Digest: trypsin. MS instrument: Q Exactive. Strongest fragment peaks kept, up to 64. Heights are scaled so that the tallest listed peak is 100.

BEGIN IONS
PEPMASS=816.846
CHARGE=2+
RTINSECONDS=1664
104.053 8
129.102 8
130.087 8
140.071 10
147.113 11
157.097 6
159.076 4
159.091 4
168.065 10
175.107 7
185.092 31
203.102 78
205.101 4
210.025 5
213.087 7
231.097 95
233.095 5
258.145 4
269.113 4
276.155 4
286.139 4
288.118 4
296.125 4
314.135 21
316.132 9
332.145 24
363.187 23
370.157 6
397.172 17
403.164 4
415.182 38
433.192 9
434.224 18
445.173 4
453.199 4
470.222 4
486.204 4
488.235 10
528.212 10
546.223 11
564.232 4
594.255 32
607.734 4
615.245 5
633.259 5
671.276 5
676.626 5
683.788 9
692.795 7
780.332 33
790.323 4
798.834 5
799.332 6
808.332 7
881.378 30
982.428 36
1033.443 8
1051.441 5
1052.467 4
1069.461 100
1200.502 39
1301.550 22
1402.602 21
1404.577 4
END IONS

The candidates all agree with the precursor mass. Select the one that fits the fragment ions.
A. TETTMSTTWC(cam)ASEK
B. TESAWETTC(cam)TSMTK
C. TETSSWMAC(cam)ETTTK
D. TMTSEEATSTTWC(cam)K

A (TETTMSTTWC(cam)ASEK). The b and y ion matches total 16 for A, 3 for B, 5 for C and 2 for D.

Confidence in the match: confident
Annotated peaks: M immonium = 104.053, y1-H2O+ = 129.102, y1-NH3+ = 130.087, y1+ = 147.113, int AS = 159.076, W immonium = 159.091, a2+ = 203.102, int TM-CO = 205.101, b2-H2O+ = 213.087, b2+ = 231.097, int TM = 233.095, y2-H2O+ = 258.145, y2+ = 276.155, int ASE = 288.118, b3-H2O+ = 314.135, b3+ = 332.145, y3+ = 363.187, b4-H2O+ = 415.182, b4+ = 433.192, y4+ = 434.224, b5-H2O+ = 546.223, b5+ = 564.232, y5+ = 594.255, b6-H2O+ = 633.259, y12-H2O++ = 692.795, y6+ = 780.332, p-NH3++ = 808.332, y7+ = 881.378, y8+ = 982.428, y9-H2O+ = 1051.441, y9+ = 1069.461, y10+ = 1200.502, y11+ = 1301.550, y12+ = 1402.602